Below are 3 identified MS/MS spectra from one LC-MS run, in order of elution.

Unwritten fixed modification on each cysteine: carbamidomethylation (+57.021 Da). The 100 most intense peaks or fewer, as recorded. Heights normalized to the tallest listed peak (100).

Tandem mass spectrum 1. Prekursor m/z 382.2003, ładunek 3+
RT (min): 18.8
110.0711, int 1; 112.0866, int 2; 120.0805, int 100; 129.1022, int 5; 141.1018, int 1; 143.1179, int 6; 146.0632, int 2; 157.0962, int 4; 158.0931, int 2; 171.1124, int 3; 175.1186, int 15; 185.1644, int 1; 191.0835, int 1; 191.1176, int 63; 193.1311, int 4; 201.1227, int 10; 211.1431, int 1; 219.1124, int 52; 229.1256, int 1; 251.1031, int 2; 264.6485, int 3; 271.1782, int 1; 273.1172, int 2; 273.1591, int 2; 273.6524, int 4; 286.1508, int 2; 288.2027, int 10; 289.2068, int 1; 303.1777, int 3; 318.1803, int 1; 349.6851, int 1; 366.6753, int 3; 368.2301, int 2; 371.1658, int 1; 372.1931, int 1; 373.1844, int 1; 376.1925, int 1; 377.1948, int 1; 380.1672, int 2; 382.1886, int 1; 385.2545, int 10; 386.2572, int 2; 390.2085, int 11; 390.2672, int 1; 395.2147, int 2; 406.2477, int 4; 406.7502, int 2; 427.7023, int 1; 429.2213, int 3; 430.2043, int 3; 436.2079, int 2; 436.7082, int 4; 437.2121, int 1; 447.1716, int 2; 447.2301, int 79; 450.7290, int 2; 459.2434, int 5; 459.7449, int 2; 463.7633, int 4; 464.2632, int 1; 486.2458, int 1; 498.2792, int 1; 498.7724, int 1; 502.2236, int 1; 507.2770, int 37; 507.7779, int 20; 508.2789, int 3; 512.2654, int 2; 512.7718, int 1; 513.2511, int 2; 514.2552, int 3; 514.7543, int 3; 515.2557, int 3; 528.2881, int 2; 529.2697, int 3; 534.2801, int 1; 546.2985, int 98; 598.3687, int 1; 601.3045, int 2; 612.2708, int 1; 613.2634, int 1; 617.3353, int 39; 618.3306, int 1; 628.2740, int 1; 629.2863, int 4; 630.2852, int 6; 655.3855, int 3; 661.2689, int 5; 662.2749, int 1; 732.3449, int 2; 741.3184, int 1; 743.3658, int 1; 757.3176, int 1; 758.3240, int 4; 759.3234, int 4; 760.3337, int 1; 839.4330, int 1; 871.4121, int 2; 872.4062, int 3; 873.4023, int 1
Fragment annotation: 507.2770 is y(10)^2 | 507.7779 is y(10)^2 iso1 | 175.1186 is y(1) | 288.2027 is y(2) | 385.2545 is y(3) | 661.2689 is b(7) | 463.7633 is y(9)^2 | 406.2477 is y(8)^2 | 193.1311 is y(3)^2 | 655.3855 is y(7) | 508.2789 is y(10)^2 iso2 | 158.0931 is y(1)-17 | 112.0866 is R-17 immonium | 406.7502 is y(8)^2 iso1 | 386.2572 is y(3) iso1 | 368.2301 is y(3)-17 | 662.2749 is b(7) iso1 | 271.1782 is y(5)^2 | 191.0835 is a(2) | 376.1925 is prec-18^3 | 464.2632 is y(9)^2 iso1 | 289.2068 is y(2) iso1 | 598.3687 is y(6)
Top candidate: MSDRGGGVPLR
Confidence: 0.99
Molecular formula: C46H81N17O15S
Monoisotopic mass: 1143.5819 Da
Observed mass: 1143.579 Da
Probably mixed in: FAVGSGAR, 2+, precursor 382.71. Ions: 219.1124 is b(2) | 303.1777 is y(3) | 318.1803 is b(3) | 390.2085 is y(4) | 447.2301 is y(5) | 546.2985 is y(6) | 617.3353 is y(7)

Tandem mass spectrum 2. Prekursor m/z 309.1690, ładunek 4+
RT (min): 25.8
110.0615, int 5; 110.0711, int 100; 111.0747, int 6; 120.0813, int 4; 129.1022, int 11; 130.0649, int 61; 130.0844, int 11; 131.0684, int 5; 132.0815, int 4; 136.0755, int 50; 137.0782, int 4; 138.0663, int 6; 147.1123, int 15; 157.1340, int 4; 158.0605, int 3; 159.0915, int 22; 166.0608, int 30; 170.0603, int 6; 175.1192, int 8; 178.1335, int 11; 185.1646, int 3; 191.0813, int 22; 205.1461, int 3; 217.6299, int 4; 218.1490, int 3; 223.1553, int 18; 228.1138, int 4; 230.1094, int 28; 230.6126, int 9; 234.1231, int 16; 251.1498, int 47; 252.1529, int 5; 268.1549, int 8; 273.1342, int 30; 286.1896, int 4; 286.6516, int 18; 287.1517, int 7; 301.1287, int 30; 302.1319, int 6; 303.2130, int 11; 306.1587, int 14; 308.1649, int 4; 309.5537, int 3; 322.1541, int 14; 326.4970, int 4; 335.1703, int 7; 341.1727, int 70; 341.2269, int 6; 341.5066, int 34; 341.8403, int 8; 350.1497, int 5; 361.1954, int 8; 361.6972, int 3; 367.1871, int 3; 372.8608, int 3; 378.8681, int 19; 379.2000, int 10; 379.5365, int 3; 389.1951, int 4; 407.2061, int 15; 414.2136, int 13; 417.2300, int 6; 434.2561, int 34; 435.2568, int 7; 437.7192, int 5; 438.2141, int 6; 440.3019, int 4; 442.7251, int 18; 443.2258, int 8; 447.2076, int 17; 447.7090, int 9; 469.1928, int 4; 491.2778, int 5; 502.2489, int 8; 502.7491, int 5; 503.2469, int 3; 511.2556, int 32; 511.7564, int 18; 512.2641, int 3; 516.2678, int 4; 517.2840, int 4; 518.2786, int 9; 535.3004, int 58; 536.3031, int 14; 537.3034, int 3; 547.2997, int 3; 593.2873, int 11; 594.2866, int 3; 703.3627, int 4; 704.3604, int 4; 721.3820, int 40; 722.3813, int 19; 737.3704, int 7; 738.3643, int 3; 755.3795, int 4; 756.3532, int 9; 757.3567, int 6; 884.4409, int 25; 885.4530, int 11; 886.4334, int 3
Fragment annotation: 110.0711 is H immonium | 341.1727 is y(7)^3 | 535.3004 is y(4) | 136.0755 is Y immonium | 251.1498 is int. LH | 721.3820 is y(5) | 434.2561 is y(3) | 341.5066 is y(7)^3 iso1 | 511.2556 is y(7)^2 | 273.1342 is int. HY-28 | 301.1287 is int. HY | 884.4409 is y(6) | 159.0915 is W immonium | 722.3813 is y(5) iso1 | 378.8681 is y(8)^3 | 442.7251 is y(6)^2 | 511.7564 is y(7)^2 iso1 | 223.1553 is int. LH-28 | 147.1123 is y(1) | 322.1541 is int. YW-28 | 536.3031 is y(4) iso1 | 414.2136 is int. LHY | 129.1022 is y(1)-18 | 130.0844 is y(1)-17 | 303.2130 is y(2) | 379.2000 is y(8)^3 iso1 | 518.2786 is y(4)-17 | 443.2258 is y(6)^2 iso1 | 268.1549 is y(4)^2 | 361.1954 is y(5)^2 | 502.2489 is y(7)-18^2 | 341.8403 is y(7)^3 iso2 | 435.2568 is y(3) iso1 | 417.2300 is y(3)-17 | 111.0747 is H immonium iso1 | 302.1319 is int. HY iso1 | 350.1497 is int. YW | 502.7491 is y(7)-18^2 iso1 | 252.1529 is int. LH iso1 | 286.1896 is y(2)-17 | 137.0782 is Y immonium iso1 | 517.2840 is y(4)-18 | 704.3604 is y(5)-17 | 389.1951 is int. TMR | 217.6299 is y(3)^2 | 703.3627 is y(5)-18 | 537.3034 is y(4) iso2 | 503.2469 is y(7)-18^2 iso2 | 185.1646 is a(2) | 361.6972 is y(5)^2 iso1 | 379.5365 is y(8)^3 iso2
Top candidate: VLHYWTMRK
Confidence: 0.99
Molecular formula: C58H88N16O12S
Monoisotopic mass: 1232.6488 Da
Observed mass: 1232.647 Da

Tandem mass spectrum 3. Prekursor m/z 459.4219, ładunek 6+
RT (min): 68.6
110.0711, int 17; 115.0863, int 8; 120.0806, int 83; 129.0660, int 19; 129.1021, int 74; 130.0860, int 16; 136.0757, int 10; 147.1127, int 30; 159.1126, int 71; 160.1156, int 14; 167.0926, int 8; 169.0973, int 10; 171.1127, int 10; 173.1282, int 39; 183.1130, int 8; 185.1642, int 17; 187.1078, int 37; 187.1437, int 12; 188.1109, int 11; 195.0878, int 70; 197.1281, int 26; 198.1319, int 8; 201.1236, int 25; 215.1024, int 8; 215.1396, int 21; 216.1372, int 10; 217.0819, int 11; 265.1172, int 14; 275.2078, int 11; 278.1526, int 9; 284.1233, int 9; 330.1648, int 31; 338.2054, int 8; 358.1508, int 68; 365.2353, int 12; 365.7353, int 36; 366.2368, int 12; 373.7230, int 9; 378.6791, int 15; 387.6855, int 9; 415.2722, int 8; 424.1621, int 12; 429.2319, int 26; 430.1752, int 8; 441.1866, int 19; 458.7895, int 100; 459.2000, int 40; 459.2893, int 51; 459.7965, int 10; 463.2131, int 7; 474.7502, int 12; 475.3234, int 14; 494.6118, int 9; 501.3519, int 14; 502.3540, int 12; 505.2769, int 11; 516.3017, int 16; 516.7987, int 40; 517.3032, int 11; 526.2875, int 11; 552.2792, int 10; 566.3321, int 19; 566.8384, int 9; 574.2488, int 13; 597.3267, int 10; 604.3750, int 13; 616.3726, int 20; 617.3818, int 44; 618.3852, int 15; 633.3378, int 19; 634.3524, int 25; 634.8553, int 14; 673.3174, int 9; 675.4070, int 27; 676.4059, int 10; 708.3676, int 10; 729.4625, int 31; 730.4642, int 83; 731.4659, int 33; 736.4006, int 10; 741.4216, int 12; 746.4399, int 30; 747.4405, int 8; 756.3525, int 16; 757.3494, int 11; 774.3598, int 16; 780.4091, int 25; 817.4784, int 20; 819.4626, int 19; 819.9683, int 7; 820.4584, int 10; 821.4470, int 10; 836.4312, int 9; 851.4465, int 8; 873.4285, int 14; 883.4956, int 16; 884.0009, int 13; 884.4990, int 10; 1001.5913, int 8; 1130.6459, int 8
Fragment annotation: 129.1021 is y(1)-18 | 159.1126 is y(4)^3 | 330.1648 is int. ESL | 746.4399 is y(7) | 147.1127 is y(1) | 675.4070 is y(6) | 634.3524 is y(12)^2 | 817.4784 is y(8) | 819.4626 is y(16)^2 | 110.0711 is H immonium | 774.3598 is b(7) | 756.3525 is b(7)-18 | 883.4956 is y(18)^2 | 130.0860 is y(1)-17 | 378.6791 is b(7)-18^2 | 873.4285 is b(8) | 634.8553 is y(12)^2 iso1 | 475.3234 is y(4) | 604.3750 is y(5) | 574.2488 is b(5) | 884.0009 is y(18)^2 iso1 | 741.4216 is y(14)^2 | 275.2078 is y(2) | 757.3494 is b(7)-18 iso1 | 884.4990 is y(18)^2 iso2 | 216.1372 is b(2) | 676.4059 is y(6) iso1 | 673.3174 is b(6) | 494.6118 is y(14)^3 | 373.7230 is y(7)^2 | 387.6855 is b(7)^2 | 747.4405 is y(7) iso1 | 1130.6459 is y(11) | 338.2054 is y(6)^2 | 1001.5913 is y(10) | 819.9683 is y(16)^2 iso1
Top candidate: SKDDQVTVIGAGVTLHEALAAAESLKK
Confidence: 0.99
Molecular formula: C119H203N33O41
Monoisotopic mass: 2750.4814 Da
Observed mass: 2750.488 Da

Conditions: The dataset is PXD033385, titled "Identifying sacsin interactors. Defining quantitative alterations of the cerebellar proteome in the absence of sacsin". Organisms in this study: Homo sapiens and Mus musculus. Conditions of this sample: strain: C57BL/6; material: cerebellum; genotype: wild type; extract: whole tissue lysate (8 M urea); method: Orbitrap Exploris 480. The protease used was trypsin. The data were collected using HCD fragmentation.